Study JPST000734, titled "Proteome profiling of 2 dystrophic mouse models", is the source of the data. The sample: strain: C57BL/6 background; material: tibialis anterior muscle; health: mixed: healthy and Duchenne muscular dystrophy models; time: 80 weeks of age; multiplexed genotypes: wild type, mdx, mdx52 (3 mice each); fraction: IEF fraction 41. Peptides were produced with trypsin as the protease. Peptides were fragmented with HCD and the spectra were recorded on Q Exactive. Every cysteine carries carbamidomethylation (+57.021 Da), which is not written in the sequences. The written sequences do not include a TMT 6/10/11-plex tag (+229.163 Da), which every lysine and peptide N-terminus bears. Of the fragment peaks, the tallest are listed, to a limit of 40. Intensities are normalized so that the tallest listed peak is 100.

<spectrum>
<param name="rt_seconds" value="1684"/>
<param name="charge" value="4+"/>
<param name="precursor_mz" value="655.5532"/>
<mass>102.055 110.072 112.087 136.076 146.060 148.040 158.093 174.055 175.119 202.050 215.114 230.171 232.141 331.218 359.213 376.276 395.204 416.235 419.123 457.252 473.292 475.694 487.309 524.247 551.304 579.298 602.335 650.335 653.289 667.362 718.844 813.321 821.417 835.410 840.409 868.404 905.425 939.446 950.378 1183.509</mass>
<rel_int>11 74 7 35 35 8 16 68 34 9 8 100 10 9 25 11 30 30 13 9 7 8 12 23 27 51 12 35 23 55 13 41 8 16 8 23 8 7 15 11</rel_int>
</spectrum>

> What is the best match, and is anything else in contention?
EGYAW[Dioxidation]AEDKEHCEEYGR [90%]

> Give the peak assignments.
{"y1": 175.119, "y2": 232.141, "y3": 395.204, "y4": 524.247, "y5": 653.289, "y6": 813.321, "y7": 950.378, "y7++": 475.694, "y9++": 718.844, "b1": 359.213, "b2": 416.235, "b3": 579.298, "b4": 650.335, "b5": 868.404, "b6": 939.446, "b8": 1183.509, "b10++": 835.410, "y1-NH3": 158.093, "y2-NH3": 215.114, "a1": 331.218, "a3": 551.304, "a5": 840.409, "CEE internal": 419.123, "DK internal": 473.292, "KE internal": 487.309, "EDK internal": 602.335, "immonium E": 102.055, "immonium H": 110.072, "immonium R-NH3": 112.087, "immonium Y": 136.076, "whole tag": 230.171}

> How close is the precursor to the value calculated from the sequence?
Referenced to the computed m/z of 655.5510, the error is +3.3 ppm.